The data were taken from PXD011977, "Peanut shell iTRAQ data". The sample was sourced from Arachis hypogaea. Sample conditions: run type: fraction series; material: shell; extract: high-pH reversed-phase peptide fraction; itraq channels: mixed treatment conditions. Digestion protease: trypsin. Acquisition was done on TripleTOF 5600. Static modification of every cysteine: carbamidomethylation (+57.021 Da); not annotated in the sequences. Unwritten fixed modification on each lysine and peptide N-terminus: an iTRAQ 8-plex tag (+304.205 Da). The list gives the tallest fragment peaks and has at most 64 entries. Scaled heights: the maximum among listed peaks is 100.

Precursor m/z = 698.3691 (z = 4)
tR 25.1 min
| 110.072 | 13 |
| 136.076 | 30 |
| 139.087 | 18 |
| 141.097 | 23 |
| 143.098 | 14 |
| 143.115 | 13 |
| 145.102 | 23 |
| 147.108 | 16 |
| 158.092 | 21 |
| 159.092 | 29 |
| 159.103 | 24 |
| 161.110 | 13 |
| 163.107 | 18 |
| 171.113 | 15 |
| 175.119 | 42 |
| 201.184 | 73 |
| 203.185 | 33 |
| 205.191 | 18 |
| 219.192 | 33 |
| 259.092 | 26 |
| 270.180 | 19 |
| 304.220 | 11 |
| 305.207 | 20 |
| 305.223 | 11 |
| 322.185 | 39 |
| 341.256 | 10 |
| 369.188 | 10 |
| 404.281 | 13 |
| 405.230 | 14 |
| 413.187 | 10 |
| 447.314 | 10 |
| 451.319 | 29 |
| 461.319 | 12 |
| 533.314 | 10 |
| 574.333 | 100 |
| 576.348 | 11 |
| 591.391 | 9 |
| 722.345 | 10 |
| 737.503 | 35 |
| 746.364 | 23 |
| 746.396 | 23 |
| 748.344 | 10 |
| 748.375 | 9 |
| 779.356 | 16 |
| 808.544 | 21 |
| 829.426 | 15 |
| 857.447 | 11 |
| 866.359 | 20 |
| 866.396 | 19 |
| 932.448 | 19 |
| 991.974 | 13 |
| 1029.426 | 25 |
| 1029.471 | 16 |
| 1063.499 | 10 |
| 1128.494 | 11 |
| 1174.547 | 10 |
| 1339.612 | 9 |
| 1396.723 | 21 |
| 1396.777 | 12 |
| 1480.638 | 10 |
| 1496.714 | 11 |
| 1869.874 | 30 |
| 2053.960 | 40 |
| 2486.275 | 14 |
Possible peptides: {"KAITSADRFEMWGDGLQTR": "90%"}
Modified residues: only the fixed ones
Chemical formula: C108[13C]14H196N34[15N]2O36S
Mass error: -9.7 ppm
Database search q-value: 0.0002
Protein's organism: Arachis hypogaea
Residues whose order the peaks leave open: T4-R8, F9-E10, W12-D14, G15-T18
Fragment matches: y1 (175.119), y5 (574.333), y8 (932.448), y9 (1063.499), y11 (1339.612), y16 (1869.874), y17^2+ (991.974), y18 (2053.960), b1 (737.503), b2 (808.544), b3^2+ (461.319), y1-NH3 (158.092), y10-H2O (1174.547), immonium W (159.092)